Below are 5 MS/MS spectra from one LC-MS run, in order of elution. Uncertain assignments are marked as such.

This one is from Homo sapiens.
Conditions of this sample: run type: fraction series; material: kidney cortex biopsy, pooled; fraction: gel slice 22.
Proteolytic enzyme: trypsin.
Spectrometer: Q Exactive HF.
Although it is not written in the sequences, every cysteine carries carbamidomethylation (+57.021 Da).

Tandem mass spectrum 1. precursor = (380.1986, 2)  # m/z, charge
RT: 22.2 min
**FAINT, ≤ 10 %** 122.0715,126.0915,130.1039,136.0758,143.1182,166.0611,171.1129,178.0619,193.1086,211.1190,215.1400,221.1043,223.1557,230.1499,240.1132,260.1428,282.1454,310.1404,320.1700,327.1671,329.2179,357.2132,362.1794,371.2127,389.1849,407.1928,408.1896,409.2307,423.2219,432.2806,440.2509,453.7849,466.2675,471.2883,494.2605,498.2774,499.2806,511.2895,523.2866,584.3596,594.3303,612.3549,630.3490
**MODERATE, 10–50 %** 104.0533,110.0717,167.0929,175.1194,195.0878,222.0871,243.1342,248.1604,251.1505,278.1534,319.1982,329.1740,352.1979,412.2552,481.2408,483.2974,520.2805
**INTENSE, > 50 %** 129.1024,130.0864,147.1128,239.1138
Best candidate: no confident match

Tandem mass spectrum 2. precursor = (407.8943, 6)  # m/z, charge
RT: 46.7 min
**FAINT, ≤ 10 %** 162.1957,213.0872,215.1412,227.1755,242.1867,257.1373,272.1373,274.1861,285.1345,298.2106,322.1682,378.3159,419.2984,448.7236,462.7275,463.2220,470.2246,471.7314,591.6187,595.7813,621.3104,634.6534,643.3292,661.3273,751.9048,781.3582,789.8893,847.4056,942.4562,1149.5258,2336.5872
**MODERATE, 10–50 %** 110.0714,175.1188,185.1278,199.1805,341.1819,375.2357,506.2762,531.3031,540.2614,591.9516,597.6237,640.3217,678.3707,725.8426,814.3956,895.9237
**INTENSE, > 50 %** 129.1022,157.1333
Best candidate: IALLLKPDKEIEHQGNHMTVR
Estimated confidence: 99%
Intensity explained: 68%
Bonds covered: 16 of 20
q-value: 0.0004
Fragment assignments: immonium H = 110.07 | a2 = 157.13 | y1 = 175.12 | b2 = 185.13 | internal-LL-CO = 199.18 | internal-PD = 213.09 | internal-LL = 227.18 | internal-LK = 242.19 | y7 3+ = 272.14 | y2 = 274.19 | b3 = 298.21 | y5 2+ = 322.17 | internal-KPD = 341.18 | y3 = 375.24 | y8-H2O 2+ = 462.73 | y8-NH3 2+ = 463.22 | internal-PDKE = 470.22 | y8 2+ = 471.73 | y4 = 506.28 | y9 2+ = 540.26 | y10-H2O 2+ = 595.78 | y15 3+ = 597.62 | y16 3+ = 640.32 | y5 = 643.33 | y11 2+ = 661.33 | y12 2+ = 725.84 | y13 2+ = 789.89 | y7 = 814.40 | y14 2+ = 847.41 | y15 2+ = 895.92 | y8 = 942.46

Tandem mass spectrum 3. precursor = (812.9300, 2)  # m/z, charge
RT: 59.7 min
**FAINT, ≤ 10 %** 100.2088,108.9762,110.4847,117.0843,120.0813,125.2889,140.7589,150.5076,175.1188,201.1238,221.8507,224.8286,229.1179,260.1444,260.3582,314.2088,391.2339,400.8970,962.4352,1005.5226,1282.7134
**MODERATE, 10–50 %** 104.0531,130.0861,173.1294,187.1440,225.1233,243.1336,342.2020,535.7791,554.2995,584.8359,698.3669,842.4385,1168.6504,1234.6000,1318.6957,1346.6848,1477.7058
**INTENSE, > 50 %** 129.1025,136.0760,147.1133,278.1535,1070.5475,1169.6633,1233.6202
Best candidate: no peptide assigned

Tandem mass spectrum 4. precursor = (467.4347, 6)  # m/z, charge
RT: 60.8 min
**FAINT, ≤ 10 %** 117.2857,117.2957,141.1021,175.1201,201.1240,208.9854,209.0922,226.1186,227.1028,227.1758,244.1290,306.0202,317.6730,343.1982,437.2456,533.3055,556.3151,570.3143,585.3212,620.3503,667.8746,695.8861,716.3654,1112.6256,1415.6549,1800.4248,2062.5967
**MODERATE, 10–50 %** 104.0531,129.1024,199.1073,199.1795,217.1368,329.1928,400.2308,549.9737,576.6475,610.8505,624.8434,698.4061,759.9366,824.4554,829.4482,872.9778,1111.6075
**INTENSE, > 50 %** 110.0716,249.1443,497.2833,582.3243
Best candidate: LLDKVELMLPEKLRPLYNHPAGPR
Estimated confidence: 90%
Intensity explained: 69%
Bonds covered: 11 of 23
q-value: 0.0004
Fragment assignments: immonium M = 104.05 | immonium H = 110.07 | y1 = 175.12 | internal-PE-CO = 199.11 | a2 = 199.18 | internal-PE-H2O = 209.09 | internal-PAG = 226.12 | internal-PE = 227.10 | b2 = 227.18 | internal-DK = 244.13 | y5 2+ = 249.14 | y6 2+ = 317.67 | y3 = 329.19 | internal-DKV = 343.20 | y4 = 400.23 | y5 = 497.28 | y14 3+ = 549.97 | y15 3+ = 582.32 | y12 2+ = 695.89 | b6 = 698.41 | y13 2+ = 759.94 | y14 2+ = 824.46 | y15 2+ = 872.98

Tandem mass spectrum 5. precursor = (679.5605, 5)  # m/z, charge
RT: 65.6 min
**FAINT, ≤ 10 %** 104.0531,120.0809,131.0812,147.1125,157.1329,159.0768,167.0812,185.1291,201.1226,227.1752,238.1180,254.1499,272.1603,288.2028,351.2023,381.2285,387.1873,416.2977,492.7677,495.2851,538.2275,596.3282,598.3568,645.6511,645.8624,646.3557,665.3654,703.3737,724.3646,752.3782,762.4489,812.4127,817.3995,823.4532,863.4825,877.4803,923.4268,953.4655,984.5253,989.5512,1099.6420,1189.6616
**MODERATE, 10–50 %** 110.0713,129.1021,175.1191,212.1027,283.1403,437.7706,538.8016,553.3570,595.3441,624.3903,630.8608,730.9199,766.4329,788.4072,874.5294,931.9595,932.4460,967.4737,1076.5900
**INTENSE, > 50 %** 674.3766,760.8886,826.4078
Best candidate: KVADALTNAVAHVDDMPNALSALSDLHAHKLR
Estimated confidence: 99%
Intensity explained: 84%
Bonds covered: 21 of 31
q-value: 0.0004
Fragment assignments: immonium M = 104.05 | immonium H = 110.07 | internal-SA-CO = 131.08 | internal-AL-CO = 157.13 | internal-SA = 159.08 | y1 = 175.12 | internal-AL = 185.13 | internal-LS = 201.12 | internal-PN = 212.10 | internal-ALS-H2O = 254.15 | internal-ALS = 272.16 | internal-PNA = 283.14 | y2 = 288.20 | y6 2+ = 381.23 | internal-ALSD = 387.19 | y3 = 416.30 | y7 2+ = 437.77 | y8 2+ = 495.29 | y9 2+ = 538.80 | y4 = 553.36 | y10 2+ = 595.34 | b12 2+ = 596.33 | b6 = 598.36 | y5 = 624.39 | y11 2+ = 630.86 | b13 2+ = 645.86 | y12-H2O 2+ = 665.37 | y12 2+ = 674.38 | b14 2+ = 703.37 | y13 2+ = 730.92 | b15-NH3 2+ = 752.38 | b15 2+ = 760.89 | y14 2+ = 766.43 | b16-H2O 2+ = 817.40 | y15 2+ = 823.45 | b16 2+ = 826.41 | y16-NH3 2+ = 863.48 | y7 = 874.53 | b18 2+ = 931.96 | b19 2+ = 967.47 | y8 = 989.55 | y9 = 1076.59 | y10 = 1189.66